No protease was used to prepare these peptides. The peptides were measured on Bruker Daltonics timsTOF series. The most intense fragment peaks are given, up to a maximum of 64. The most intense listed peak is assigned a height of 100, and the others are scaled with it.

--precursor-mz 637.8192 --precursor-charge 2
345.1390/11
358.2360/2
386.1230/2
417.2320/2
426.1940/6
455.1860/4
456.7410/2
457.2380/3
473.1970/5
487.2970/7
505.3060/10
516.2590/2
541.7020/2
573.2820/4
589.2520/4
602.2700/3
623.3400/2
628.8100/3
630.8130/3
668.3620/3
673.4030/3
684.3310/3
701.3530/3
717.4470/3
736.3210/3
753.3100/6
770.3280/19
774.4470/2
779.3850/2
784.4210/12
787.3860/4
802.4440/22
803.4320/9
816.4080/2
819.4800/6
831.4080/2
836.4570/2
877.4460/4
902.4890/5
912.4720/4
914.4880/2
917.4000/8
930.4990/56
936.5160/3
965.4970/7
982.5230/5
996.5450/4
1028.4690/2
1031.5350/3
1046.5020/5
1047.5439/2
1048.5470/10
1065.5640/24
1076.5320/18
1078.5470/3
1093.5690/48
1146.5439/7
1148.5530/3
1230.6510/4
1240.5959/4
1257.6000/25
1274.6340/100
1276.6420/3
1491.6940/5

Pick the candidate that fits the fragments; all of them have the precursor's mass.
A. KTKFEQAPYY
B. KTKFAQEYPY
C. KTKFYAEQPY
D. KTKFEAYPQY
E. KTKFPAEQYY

Select E (KTKFPAEQYY). For the b and y ions, the match counts are 9 for A, 8 for B, 8 for C, 7 for D and 11 for E.

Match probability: 99%
Fragment assignments:
345.1390: y2
473.1970: y3
770.3280: y6
917.4000: y7
1146.5439: y9
358.2360: b3
505.3060: b4
673.4030: b6
802.4440: b7
930.4990: b8
1093.5690: b9
455.1860: y3-H2O
753.3100: y6-NH3
1028.4690: y8-NH3
487.2970: b4-H2O
784.4210: b7-H2O
912.4720: b8-H2O
456.7410: b8-H2O^2+
457.2380: b8-NH3^2+
1076.5320: b9-NH3
774.4470: a7
1065.5640: a9
628.8100: p-H2O^2+
1274.6340: p
426.1940: internal PAEQ
589.2520: internal PAEQY